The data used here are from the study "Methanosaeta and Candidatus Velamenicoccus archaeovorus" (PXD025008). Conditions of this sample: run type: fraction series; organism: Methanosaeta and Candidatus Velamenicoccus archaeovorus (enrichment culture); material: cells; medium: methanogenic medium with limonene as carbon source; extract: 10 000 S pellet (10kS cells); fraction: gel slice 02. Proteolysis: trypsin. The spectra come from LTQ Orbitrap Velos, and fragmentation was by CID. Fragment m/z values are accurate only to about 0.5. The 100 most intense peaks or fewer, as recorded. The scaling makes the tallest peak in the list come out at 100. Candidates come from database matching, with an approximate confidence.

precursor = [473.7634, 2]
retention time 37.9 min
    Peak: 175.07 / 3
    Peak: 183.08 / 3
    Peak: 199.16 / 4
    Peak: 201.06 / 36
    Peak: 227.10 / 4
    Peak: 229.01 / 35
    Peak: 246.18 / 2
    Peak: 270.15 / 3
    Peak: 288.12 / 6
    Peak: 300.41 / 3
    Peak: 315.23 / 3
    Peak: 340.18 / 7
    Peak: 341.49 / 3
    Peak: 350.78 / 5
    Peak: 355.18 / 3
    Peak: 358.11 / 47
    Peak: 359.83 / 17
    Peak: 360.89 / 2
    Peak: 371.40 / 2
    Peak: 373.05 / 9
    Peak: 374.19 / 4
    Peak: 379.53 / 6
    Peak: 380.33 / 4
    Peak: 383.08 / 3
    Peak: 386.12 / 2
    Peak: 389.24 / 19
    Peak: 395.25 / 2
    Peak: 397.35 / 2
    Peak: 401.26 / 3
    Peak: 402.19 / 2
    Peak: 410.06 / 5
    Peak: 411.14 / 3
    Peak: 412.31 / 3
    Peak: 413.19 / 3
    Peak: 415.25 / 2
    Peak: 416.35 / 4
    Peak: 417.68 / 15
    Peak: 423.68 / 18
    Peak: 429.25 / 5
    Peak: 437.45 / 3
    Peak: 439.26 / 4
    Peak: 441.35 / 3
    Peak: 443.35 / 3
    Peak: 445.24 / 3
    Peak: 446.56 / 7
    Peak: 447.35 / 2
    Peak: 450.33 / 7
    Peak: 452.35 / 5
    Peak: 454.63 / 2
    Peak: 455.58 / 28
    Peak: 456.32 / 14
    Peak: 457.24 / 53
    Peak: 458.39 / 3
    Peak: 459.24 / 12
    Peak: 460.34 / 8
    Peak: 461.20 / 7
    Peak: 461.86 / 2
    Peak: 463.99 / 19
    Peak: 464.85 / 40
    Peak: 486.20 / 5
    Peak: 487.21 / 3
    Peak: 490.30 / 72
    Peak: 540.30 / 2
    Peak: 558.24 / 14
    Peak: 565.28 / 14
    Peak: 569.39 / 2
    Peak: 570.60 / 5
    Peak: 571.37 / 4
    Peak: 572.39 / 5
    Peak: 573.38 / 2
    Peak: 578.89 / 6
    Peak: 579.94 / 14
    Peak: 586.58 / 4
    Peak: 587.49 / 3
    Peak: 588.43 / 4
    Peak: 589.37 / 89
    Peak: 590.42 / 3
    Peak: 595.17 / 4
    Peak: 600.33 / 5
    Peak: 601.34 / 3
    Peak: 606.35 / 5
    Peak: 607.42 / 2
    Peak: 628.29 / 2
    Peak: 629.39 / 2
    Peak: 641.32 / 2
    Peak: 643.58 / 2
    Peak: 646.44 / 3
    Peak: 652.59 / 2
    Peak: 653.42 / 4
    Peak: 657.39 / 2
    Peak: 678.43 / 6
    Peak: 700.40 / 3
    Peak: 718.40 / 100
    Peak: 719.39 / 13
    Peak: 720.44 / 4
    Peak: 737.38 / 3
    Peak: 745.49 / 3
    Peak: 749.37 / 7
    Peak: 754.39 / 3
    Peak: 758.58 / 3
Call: DLEVTTLR
ID confidence: 99%
Lower-ranked matches: none
Chemical formula: C40H71N11O15
Calculated mass: 945.5131 Da
Precursor mass error: -0.9 ppm
Share of listed intensity explained: 59%
Bond coverage: 6 of 7
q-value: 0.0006
Neutral mass: 945.512 Da
Fragment ions: y1 = 175.07; a2 = 201.06; b2 = 229.01; y2 = 288.12; b3-H2O = 340.18; b3 = 358.11; y6(2+) = 359.83; y3 = 389.24; b4-H2O = 439.26; b4 = 457.24; b4 M+1 = 458.39; prec-H2O(2+) = 464.85; y4 = 490.30; b5-H2O = 540.30; b5 = 558.24; y5 = 589.37; y5 M+1 = 590.42; b6-H2O = 641.32; y6-H2O = 700.40; y6 = 718.40; y6 M+1 = 719.39; b7-H2O = 754.39